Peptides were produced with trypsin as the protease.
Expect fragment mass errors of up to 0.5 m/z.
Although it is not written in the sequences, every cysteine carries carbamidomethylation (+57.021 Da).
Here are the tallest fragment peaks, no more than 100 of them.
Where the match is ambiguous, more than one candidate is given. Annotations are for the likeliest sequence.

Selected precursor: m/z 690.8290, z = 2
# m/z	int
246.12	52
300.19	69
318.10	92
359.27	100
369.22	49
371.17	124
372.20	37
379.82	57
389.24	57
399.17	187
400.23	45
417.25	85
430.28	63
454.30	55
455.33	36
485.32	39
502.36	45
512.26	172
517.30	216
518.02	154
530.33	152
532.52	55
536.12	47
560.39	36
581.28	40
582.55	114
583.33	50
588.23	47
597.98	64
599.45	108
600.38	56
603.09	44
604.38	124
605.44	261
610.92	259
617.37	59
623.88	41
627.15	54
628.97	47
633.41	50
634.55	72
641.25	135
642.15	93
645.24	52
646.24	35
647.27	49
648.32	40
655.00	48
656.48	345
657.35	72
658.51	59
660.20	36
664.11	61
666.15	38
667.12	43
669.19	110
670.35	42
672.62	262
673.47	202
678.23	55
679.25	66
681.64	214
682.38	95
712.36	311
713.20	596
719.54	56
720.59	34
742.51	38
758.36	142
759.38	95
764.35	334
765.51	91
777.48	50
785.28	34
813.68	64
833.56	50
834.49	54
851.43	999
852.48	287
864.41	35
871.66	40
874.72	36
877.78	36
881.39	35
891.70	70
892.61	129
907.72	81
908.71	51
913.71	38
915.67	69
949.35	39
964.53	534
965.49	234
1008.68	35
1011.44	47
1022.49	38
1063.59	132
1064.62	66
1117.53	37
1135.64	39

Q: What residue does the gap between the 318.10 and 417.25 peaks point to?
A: The spacing comes out at 99.15. That corresponds to valine (V), residue mass 99.07.

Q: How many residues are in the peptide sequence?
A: 13 residues.

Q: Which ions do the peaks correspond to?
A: 246.12 (y2 +AR), 359.27 (y3 +L), 430.28 (y4 +A), 517.30 (y5 +S), 604.38 (y6 +S), 764.35 (y7 +C), 851.43 (y8 +S), 964.53 (y9 +L), 1063.59 (y10 +V), 318.10 (b3 +EGM), 417.25 (b4 +V), 530.33 (b5 +L), 617.37 (b6 +S), 777.48 (b7 +C), 864.41 (b8 +S), 1022.49 (b10 +SA), 1135.64 (b11 +L), 300.19 (b3-H2O), 399.17 (b4-H2O), 512.26 (b5-H2O), 1117.53 (b11-H2O), 389.24 (a4), 502.36 (a5), 765.51 (y7 13C), 852.48 (y8 13C), 965.49 (y9 13C), 1064.62 (y10 13C)

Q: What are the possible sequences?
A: EGMVLSCSSALAR (99%)

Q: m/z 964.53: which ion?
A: That peak, m/z 964.53, is y9: the last 9 residues (LSCSSALAR), charge 1+.